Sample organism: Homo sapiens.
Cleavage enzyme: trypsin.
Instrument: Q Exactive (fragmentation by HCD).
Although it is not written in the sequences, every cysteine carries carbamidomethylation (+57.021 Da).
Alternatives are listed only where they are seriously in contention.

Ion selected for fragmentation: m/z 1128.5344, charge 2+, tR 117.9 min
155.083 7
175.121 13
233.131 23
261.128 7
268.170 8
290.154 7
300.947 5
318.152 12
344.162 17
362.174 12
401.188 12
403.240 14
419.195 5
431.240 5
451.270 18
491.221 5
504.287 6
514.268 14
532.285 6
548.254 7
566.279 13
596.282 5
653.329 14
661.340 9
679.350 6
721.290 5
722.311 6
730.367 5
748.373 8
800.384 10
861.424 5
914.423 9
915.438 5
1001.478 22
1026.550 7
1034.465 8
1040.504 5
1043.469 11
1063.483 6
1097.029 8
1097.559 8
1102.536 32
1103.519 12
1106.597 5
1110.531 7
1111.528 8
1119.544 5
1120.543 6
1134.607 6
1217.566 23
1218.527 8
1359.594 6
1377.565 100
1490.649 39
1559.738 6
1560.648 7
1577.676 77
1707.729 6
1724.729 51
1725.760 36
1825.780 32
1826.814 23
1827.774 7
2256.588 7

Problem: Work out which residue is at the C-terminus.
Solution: Arginine [R].

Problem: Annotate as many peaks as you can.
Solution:
- y1, 175.121
- y3, 451.270
- y5, 653.329
- y6, 800.384
- y7, 914.423
- y8, 1001.478
- y9, 1102.536
- y10, 1217.566
- y11, 1377.565
- y12, 1490.649
- y13, 1577.676
- y14, 1724.729
- y15, 1825.780
- y17²⁺, 1043.469
- b3, 268.170
- b4, 431.240
- b5, 532.285
- b6, 679.350
- y11-H2O, 1359.594
- y13-NH3, 1560.648
- y14-NH3, 1707.729
- y17-H2O²⁺, 1034.465
- y18-NH3²⁺, 1063.483
- b5-H2O, 514.268
- b6-H2O, 661.340
- b7-H2O, 748.373
- a5, 504.287
- internal GP, 155.083
- internal PYT-H2O, 344.162
- internal PYT, 362.174
- internal GPYT, 419.195

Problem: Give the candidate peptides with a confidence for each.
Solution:
1. LGPYTFSICDTSNFSDYIR - 0.99